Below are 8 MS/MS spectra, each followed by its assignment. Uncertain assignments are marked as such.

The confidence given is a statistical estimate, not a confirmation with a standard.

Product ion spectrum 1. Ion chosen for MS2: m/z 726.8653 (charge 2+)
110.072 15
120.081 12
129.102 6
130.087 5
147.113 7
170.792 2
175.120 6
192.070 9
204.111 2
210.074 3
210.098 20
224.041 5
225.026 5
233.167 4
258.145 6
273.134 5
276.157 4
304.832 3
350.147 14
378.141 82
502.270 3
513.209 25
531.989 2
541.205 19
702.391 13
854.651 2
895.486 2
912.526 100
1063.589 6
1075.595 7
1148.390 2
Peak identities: 175.12: y1+, 502.27: y4+, 702.39: y6+, 912.53: y8+, 1075.60: y9+, 378.14: b3+, 541.21: b4+, 350.15: a3+, 513.21: a4+, 110.07: imm(H)
Top hit: (pyro)-QEHYPLSLAQQR [90%]
PTMs: cyclisation to pyroglutamate on the N-terminus
Elemental formula: C64H97N19O20
Protein: Surfactin synthase subunit 1 (srfAA, P27206)

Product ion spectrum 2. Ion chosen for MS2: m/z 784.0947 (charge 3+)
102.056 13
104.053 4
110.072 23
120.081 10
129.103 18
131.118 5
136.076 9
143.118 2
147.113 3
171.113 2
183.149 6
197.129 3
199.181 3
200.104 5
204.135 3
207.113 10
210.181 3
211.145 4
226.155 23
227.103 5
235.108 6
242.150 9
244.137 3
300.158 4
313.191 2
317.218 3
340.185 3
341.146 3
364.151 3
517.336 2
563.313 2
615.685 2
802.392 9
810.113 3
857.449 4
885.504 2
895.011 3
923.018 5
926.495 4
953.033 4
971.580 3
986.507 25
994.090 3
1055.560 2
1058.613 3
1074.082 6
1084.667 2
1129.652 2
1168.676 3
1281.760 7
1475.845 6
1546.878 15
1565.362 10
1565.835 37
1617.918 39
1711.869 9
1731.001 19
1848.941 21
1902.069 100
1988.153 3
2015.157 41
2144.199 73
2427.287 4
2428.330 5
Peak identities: 147.11: y1+, 204.14: y2+, 317.22: y3+, 517.34: y5+, 971.58: y9+, 1084.67: y10+, 242.15: b2+, 129.10: y1-H2O+, 102.06: imm(E), 104.05: imm(M)
Top hit: LQPENPTM(ox)EPIILQNVSILGK [90%]
PTMs: oxidation on M8
Elemental formula: C104H176N26O33S
Protein: LexA repressor (lexA, P31080)

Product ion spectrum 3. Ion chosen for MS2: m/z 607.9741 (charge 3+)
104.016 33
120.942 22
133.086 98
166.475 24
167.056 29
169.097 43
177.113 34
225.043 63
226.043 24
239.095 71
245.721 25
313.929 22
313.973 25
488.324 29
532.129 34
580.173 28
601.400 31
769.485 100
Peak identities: 488.32: y4+, 601.40: y5+, 769.49: y7+
Top hit: M[+15.9949]DSLC[+71.0371]TDVTPAIILSR [60%]

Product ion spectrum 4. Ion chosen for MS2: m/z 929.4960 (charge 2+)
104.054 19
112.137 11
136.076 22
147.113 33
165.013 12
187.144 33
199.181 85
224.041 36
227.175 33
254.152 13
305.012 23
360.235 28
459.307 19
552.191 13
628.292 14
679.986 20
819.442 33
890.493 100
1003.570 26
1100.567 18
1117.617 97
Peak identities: 147.11: y1+, 360.24: y3+, 459.31: y4+, 819.44: y7+, 890.49: y8+, 1003.57: y9+, 1117.62: y10+, 227.18: b2+, 628.29: b6+, 1100.57: y10-NH3+, 199.18: a2+, 104.05: imm(M)
Top hit: ILGDNDINIATMQVGRK [99%]
PTMs: none
Elemental formula: C78H136N24O26S
Protein: D-3-phosphoglycerate dehydrogenase (serA, P35136)

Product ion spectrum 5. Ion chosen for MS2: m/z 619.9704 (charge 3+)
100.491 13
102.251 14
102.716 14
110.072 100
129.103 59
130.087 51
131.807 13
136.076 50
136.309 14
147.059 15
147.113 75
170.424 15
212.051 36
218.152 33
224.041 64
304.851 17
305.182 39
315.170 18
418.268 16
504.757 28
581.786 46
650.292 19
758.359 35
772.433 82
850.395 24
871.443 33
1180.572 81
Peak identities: 147.11: y1+, 218.15: y2+, 650.29: y5+, 850.40: y7+, 758.36: b6+, 871.44: b7+, 504.76: b8++, 129.10: y1-H2O+, 130.09: y1-NH3+, 110.07: imm(H)
Top hit: LMRENNLHTVC[+71.0371]EEAK [90%]
Protein: Lipoyl synthase (lipA, O32129)

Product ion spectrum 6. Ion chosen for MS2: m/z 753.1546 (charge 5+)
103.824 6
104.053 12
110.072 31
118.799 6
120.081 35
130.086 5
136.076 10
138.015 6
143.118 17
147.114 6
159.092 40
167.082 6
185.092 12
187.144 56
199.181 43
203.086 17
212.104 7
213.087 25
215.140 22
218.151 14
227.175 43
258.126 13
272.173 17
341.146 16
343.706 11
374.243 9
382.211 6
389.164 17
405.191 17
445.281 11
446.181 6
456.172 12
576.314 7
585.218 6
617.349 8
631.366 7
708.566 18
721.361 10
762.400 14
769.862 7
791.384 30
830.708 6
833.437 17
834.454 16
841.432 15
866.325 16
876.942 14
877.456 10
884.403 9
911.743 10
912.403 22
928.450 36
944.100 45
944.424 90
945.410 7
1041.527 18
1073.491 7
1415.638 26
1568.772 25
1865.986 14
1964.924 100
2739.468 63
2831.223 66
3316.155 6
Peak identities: 272.17: y2+, 617.35: y5+, 791.38: y6+, 928.45: y7+, 1041.53: y8+, 769.86: y11++, 1964.92: y15+, 830.71: y20+++, 911.74: y22+++, 1415.64: y23++, 227.18: b2+, 374.24: b3+, 445.28: b4+, 631.37: b5+, 762.40: b6+, 833.44: b7+, 199.18: a2+, 185.09: int(PD-CO), 187.14: int(TI-CO), 203.09: int(MA), 213.09: int(PD), 215.14: int(TI), 341.15: int(PDQ), 389.16: int(AWM), 405.19: int(FAW), 456.17: int(PDQD), 585.22: int(PDQDE), 104.05: imm(M), 110.07: imm(H), 120.08: imm(F), 159.09: imm(W)
Top hit: ILFAWMAVPDQDEGSHPTIDC[+71.0371]HWIHC[+71.0371]MTLPR [90%]
Protein: Sucrose-6-phosphate hydrolase (sacA, P07819)

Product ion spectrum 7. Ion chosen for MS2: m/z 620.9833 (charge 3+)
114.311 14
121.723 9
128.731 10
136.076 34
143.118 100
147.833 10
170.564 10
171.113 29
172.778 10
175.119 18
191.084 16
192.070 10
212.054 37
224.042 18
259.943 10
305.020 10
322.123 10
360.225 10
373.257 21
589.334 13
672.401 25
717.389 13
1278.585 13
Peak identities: 175.12: y1+, 373.26: y3+, 589.33: y5+, 717.39: y6+, 171.11: b2+, 143.12: a2+
Top hit: GIDGISMIELDQTDVVR [90%]
PTMs: none
Elemental formula: C78H133N21O29S
Protein: PhoH-like protein (phoH, P46343)

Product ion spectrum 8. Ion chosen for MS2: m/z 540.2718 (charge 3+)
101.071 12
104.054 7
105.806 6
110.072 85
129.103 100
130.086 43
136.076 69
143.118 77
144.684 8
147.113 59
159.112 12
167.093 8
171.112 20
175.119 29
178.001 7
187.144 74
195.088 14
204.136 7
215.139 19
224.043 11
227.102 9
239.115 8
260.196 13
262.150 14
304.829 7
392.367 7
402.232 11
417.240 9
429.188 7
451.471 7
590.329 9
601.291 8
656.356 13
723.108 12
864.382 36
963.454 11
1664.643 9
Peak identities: 175.12: y1+, 417.24: y3+, 864.38: y7+, 963.45: y8+, 656.36: b5+, 601.29: y5-H2O+, 429.19: int(YQH), 101.07: imm(Q), 104.05: imm(M), 110.07: imm(H), 136.08: imm(Y)
Top hit: KVYQHVNMSDLER [90%]
PTMs: none
Elemental formula: C69H111N21O22S
Protein: 8-amino-7-oxononanoate synthase 1 (kbl, O31777)

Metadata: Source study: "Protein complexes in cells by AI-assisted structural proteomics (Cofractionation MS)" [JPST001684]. Taxon: Bacillus subtilis subsp. subtilis str. 168. Protein digestion was performed with trypsin. MS instrument: Q Exactive.